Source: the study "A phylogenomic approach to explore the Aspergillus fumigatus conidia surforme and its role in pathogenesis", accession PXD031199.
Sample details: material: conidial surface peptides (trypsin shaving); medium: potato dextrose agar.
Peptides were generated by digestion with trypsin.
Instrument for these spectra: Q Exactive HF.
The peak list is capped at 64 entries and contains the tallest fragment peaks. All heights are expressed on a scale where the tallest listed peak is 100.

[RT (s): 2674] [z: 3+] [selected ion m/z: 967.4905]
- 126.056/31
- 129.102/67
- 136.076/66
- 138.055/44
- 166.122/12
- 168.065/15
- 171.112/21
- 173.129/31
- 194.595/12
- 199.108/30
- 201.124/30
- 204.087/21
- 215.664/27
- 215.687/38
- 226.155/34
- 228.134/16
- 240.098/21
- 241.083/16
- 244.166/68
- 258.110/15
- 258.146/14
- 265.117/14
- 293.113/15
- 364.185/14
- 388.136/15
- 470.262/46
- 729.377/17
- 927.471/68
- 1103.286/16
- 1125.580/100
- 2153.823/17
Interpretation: SLYEGGGLKEVTGVQEQPTPTTSAPEPK (prob. 90%)
Modified residues: none; Elemental formula: C126H202N32O46; Monoisotopic mass: 2899.4451 Da; Precursor error: +1.6 ppm; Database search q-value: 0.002
Matched peaks:
y2: 244.166
y4: 470.262
y7: 729.377
y9: 927.471
y11: 1125.580
b2: 201.124
b3: 364.185
y1-18: 129.102
y2-18: 226.155
a2: 173.129
int GL: 171.112
int PT: 199.108
int VQ: 228.134
int QE-18: 240.098
int QE: 258.110
int KE: 258.146
int YE-28: 265.117
int YE: 293.113
immonium Y: 136.076